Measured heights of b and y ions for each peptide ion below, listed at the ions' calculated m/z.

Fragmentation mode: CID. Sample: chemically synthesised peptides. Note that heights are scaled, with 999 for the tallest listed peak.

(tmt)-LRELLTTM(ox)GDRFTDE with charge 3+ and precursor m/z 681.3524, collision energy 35
427.787 333 b5²⁺
478.311 333 b6²⁺
511.203 333 y4
528.834 333 b7²⁺
602.352 333 b8²⁺
667.305 999 y5
839.353 666 y7
839.961 333 b12²⁺

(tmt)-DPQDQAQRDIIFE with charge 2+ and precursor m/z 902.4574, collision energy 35
295.129 21 y2
345.197 635 b1
442.250 21 b2
570.308 62 b3
584.799 31 b8²⁺
642.312 718 b9²⁺
685.335 999 b4
698.855 427 b10²⁺
730.362 21 y12²⁺
755.397 562 b11²⁺
792.425 42 y6
813.394 94 b5
828.931 323 b12²⁺
884.431 31 b6
920.484 31 y7
991.521 73 y8
1012.490 52 b7
1119.579 520 y9
1234.606 52 y10
1283.618 21 b9
1362.665 10 y11
1396.702 21 b10
1459.718 770 y12
1509.786 31 b11

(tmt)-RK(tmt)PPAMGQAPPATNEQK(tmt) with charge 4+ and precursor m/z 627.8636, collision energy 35
252.671 20 y2²⁺
317.192 20 y3²⁺
374.214 50 y4²⁺
376.276 360 y1
424.737 60 y5²⁺
465.948 80 b9³⁺
498.299 180 b10³⁺
504.334 290 y2
530.650 20 b11³⁺
554.329 240 b12³⁺
557.309 70 y8²⁺
588.011 320 b13³⁺
592.827 10 y9²⁺
633.377 50 y3
669.040 999 b15³⁺
698.418 240 b9²⁺
711.726 559 b16³⁺
746.945 20 b10²⁺
747.420 50 y4
830.990 190 b12²⁺
848.468 10 y5
881.514 130 b13²⁺
938.535 90 b14²⁺
1003.056 50 b15²⁺

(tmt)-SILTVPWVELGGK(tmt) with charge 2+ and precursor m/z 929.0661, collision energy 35
317.202 30 b1
376.276 20 y1
430.286 70 b2
433.297 20 y2
490.319 50 y3
543.370 100 b3
603.403 70 y4
644.418 240 b4
714.427 10 y11²⁺
732.445 60 y5
743.486 330 b5
831.514 40 y6
1017.593 20 y7
1026.619 20 b7
1114.646 999 y8
1125.687 30 b8
1213.714 90 y9
1254.729 30 b9
1314.762 110 y10
1367.814 20 b10
1427.846 70 y11
1540.930 20 y12

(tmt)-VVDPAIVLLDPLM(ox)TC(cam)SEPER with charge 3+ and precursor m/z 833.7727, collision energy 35
304.162 16 y2
329.239 81 b1
389.163 64 y6²⁺
401.214 999 y3
428.307 81 b2
439.687 32 y7²⁺
513.205 81 y8²⁺
530.257 177 y4
543.334 226 b3
569.747 129 y9²⁺
617.289 209 y5
618.273 982 y10²⁺
640.387 145 b4
675.787 403 y11²⁺
711.424 628 b5
732.329 387 y12²⁺
777.320 467 y6
788.871 419 y13²⁺
878.367 274 y7
894.947 145 y15²⁺
923.576 870 b7
930.466 97 y16²⁺
978.992 81 y17²⁺
1025.403 193 y8
1036.660 306 b8
1138.487 48 y9
1149.745 612 b9
1235.539 644 y10
1264.771 693 b10
1350.566 644 y11
1463.651 209 y12
1474.908 48 b12

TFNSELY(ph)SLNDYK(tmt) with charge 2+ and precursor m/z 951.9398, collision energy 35
363.166 20 b3
376.276 859 y1
450.198 40 b4
539.339 450 y2
579.241 60 b5
606.281 20 y7²⁺
654.366 290 y3
662.823 70 y8²⁺
692.325 130 b6
727.344 30 y9²⁺
768.409 789 y4
770.860 330 y10²⁺
827.882 310 y11²⁺
881.493 549 y5
901.416 400 y12²⁺
935.355 639 b7
968.525 999 y6
1022.387 60 b8
1135.471 140 b9
1211.555 629 y7
1249.514 100 b10
1324.639 509 y8
1364.541 220 b11
1453.681 30 y9
1527.604 260 b12
1540.713 110 y10
1654.756 20 y11

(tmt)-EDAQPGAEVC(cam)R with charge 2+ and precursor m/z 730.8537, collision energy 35
317.652 50 y5²⁺
335.150 20 y2
359.213 130 b1
434.218 170 y3
474.240 839 b2
545.277 230 b3
563.261 40 y4
634.298 30 y5
673.335 869 b4
691.319 60 y6
770.388 30 b5
788.372 839 y7
827.410 60 b6
898.447 140 b7
916.431 100 y8
987.468 999 y9
1027.489 280 b8
1102.495 200 y10
1126.558 110 b9
1286.588 60 b10

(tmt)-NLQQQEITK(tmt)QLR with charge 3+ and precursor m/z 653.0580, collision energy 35
288.203 36 y2
344.213 285 b1
387.263 71 y4²⁺
416.262 107 y3
437.787 143 y5²⁺
457.297 357 b2
494.329 999 y6²⁺
558.851 143 y7²⁺
585.356 678 b3
622.880 143 y8²⁺
686.909 178 y9²⁺
713.414 392 b4
750.938 321 y10²⁺
771.456 428 b9²⁺
773.519 71 y4
807.480 642 y11²⁺
835.486 928 b10²⁺
841.473 178 b5
874.567 250 y5
892.028 999 b11²⁺
970.516 571 b6
987.651 143 y6
1083.600 71 b7
1116.694 107 y7
1184.647 36 b8
1244.752 36 y8

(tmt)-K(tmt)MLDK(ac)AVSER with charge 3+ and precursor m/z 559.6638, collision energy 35
175.119 60 y1
294.218 50 b1²⁺
359.738 80 b2²⁺
391.194 30 y3
416.280 70 b3²⁺
473.793 999 b4²⁺
490.262 40 y4
545.782 40 y9²⁺
587.428 10 b1
594.365 240 b6²⁺
643.899 290 b7²⁺
687.415 130 b8²⁺
731.405 360 y6
751.936 240 b9²⁺
846.432 60 y7
946.580 20 b4
959.516 40 y8
1090.556 30 y9

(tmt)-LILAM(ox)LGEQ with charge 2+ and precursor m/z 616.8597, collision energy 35
276.119 60 y2
333.140 150 y3
343.254 40 b1
446.225 350 y4
456.338 160 b2
569.422 230 b3
593.260 200 y5
640.460 250 b4
664.297 150 y6
777.381 120 y7
787.495 659 b5
890.465 40 y8
900.579 589 b6
957.600 300 b7
1086.643 999 b8

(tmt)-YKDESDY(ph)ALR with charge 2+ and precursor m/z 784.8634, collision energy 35
288.203 20 y2
359.240 90 y3
426.719 10 b5²⁺
484.232 20 b6²⁺
521.328 350 b2
524.703 40 y8²⁺
588.750 90 y9²⁺
602.270 939 y4
636.355 999 b3
641.266 40 b8²⁺
697.808 50 b9²⁺
717.297 70 y5
765.398 290 b4
804.329 280 y6
852.430 50 b5
933.371 240 y7
967.457 909 b6
1048.398 340 y8
1210.487 50 b7
1281.524 70 b8
1394.608 200 b9

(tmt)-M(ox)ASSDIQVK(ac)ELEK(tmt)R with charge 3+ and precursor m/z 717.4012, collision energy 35
266.692 340 y2²⁺
331.213 50 y3²⁺
377.206 130 b1
387.755 200 y4²⁺
448.243 30 b2
452.277 20 y5²⁺
532.377 80 y2
535.275 20 b3
537.329 80 y6²⁺
586.864 100 y7²⁺
622.307 80 b4
624.329 60 b9²⁺
650.893 70 y8²⁺
661.419 80 y3
707.435 999 y9²⁺
737.334 220 b5
745.392 20 b11²⁺
764.948 100 y10²⁺
774.503 60 y4
808.464 170 y11²⁺
809.913 50 b12²⁺
850.418 70 b6
851.980 250 y12²⁺
887.499 749 y13²⁺
903.546 90 y5
978.476 80 b7
988.542 380 b13²⁺
1073.652 50 y6
1077.545 60 b8
1172.720 20 y7
1247.650 10 b9
1300.779 10 y8
1376.693 30 b10
1618.820 50 b12

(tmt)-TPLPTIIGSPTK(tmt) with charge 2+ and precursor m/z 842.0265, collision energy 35
331.218 470 b1
376.276 160 y1
428.271 20 b2
472.803 10 y7²⁺
477.323 40 y2
523.326 40 y8²⁺
541.355 490 b3
571.853 160 y9²⁺
574.376 759 y3
638.407 10 b4
661.408 270 y4
676.921 50 y11²⁺
718.430 929 y5
739.455 150 b5
831.514 280 y6
852.539 270 b6
944.598 170 y7
965.623 320 b7
1022.645 100 b8
1045.646 70 y8
1109.677 220 b9
1142.698 999 y9
1255.782 50 y10
1307.777 50 b11
1352.835 969 y11